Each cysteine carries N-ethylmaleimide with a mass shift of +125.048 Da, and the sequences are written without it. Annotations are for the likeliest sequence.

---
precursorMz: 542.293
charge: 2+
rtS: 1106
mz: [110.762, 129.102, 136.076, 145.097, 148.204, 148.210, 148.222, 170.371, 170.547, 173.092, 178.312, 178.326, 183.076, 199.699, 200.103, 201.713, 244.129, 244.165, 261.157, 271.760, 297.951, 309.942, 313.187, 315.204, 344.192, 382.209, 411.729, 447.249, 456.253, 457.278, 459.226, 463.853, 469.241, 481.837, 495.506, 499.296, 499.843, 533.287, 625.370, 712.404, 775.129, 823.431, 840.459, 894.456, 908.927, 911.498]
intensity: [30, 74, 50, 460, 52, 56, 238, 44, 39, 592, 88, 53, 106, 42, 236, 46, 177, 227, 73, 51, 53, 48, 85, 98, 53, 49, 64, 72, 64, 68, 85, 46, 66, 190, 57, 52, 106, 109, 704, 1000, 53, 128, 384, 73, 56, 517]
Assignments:
- y(2) +PK, 244.17
- y(3) +A, 315.20
- y(5) +AA, 457.28
- y(7) +PA, 625.37
- y(7)^2+, 313.19
- y(8) +S, 712.40
- y(9) +Q, 840.46
- y(10) +A, 911.50
- y(10)^2+, 456.25
- b(2) +TA, 173.09
- b(3) +A, 244.13
- b(5) +QS, 459.23
- y(1)-18, 129.10
- y(9)-17, 823.43
- y(9)-18^2+, 411.73
- y(10)-17, 894.46
- y(10)-18^2+, 447.25
- a(2), 145.10
- parent-18^2+, 533.29
- int. AQ, 200.10
- int. PAAAA, 382.21
Possible peptides:
- TAAQSPAAAAPK (99%)
Mods: none
Elemental formula: C46H78N14O16
Matched intensity: 75%
Bonds covered: 7 of 11
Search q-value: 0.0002
Species: Rhodotorula toruloides
Observed mass: 1082.571 Da
Order taken from the database: T1-A2, P6-A7, P11-K12

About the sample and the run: Organisms in this study: Yarrowia lipolytica and Rhodotorula toruloides. Experimental condition: strain: IFO0880; material: cells; method: label-free data-dependent acquisition, Orbitrap Fusion Lumos. enzyme=trypsin. The spectra were recorded with HCD fragmentation.